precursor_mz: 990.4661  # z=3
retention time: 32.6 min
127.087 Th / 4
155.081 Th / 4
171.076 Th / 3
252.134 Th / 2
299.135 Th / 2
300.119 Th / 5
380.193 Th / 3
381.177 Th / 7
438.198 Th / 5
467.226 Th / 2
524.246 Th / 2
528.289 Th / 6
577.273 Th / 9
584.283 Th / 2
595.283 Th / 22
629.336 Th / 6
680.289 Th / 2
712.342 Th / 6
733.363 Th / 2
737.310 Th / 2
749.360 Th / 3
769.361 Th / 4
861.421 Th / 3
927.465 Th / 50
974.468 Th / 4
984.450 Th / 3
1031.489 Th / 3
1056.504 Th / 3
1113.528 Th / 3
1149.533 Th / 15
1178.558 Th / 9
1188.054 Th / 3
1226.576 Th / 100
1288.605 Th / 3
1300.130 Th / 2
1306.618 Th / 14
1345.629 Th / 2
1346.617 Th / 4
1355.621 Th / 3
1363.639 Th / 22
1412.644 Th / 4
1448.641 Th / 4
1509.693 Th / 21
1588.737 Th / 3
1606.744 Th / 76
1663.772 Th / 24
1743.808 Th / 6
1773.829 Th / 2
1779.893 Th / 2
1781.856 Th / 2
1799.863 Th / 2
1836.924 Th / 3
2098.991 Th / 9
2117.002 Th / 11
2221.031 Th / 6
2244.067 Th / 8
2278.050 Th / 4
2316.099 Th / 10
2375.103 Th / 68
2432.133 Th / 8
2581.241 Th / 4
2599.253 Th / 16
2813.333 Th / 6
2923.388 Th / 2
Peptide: GPPGASGAPGPQGFQGPPGEP(+15.99)GEP(+15.99)GQTGPAGAR (fair)
Assignments:
127.087 Th / 4 (a2)
155.081 Th / 4 (b2)
171.076 Th / 3 (int. P(+15.99)G)
252.134 Th / 2 (b3)
299.135 Th / 2 (int. P(+15.99)GQ)
300.119 Th / 5 (int. GEP(+15.99))
380.193 Th / 3 (b5)
381.177 Th / 7 (int. PPGE)
438.198 Th / 5 (none)
467.226 Th / 2 (b6)
524.246 Th / 2 (b7)
528.289 Th / 6 (y6)
577.273 Th / 9 (b8-H2O)
584.283 Th / 2 (int. PGPQGF)
595.283 Th / 22 (b8)
629.336 Th / 6 (y7)
680.289 Th / 2 (none)
712.342 Th / 6 (none)
733.363 Th / 2 (none)
737.310 Th / 2 (none)
749.360 Th / 3 (b10)
769.361 Th / 4 (none)
861.421 Th / 3 (none)
927.465 Th / 50 (y10)
974.468 Th / 4 (b12)
984.450 Th / 3 (none)
1031.489 Th / 3 (b13)
1056.504 Th / 3 (y11)
1113.528 Th / 3 (y12)
1149.533 Th / 15 (none)
1178.558 Th / 9 (b14)
1188.054 Th / 3 (y25++)
1226.576 Th / 100 (y13)
1288.605 Th / 3 (b15-H2O)
1300.130 Th / 2 (none)
1306.618 Th / 14 (b15)
1345.629 Th / 2 (b16-H2O)
1346.617 Th / 4 (b16-NH3)
1355.621 Th / 3 (y14)
1363.639 Th / 22 (b16)
1412.644 Th / 4 (y15)
1448.641 Th / 4 (none)
1509.693 Th / 21 (y16)
1588.737 Th / 3 (y17-H2O)
1606.744 Th / 76 (y17)
1663.772 Th / 24 (y18)
1743.808 Th / 6 (b20)
1773.829 Th / 2 (y19-H2O)
1779.893 Th / 2 (none)
1781.856 Th / 2 (none)
1799.863 Th / 2 (none)
1836.924 Th / 3 (none)
2098.991 Th / 9 (none)
2117.002 Th / 11 (none)
2221.031 Th / 6 (y23)
2244.067 Th / 8 (none)
2278.050 Th / 4 (y24)
2316.099 Th / 10 (none)
2375.103 Th / 68 (y25)
2432.133 Th / 8 (none)
2581.241 Th / 4 (none)
2599.253 Th / 16 (none)
2813.333 Th / 6 (none)
2923.388 Th / 2 (none)

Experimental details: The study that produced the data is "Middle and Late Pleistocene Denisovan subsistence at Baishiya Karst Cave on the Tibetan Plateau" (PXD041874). Sample conditions: material: bone; setting: modern reference specimen. Proteins were cut into peptides with trypsin. The peptides were measured on Orbitrap Exploris 480.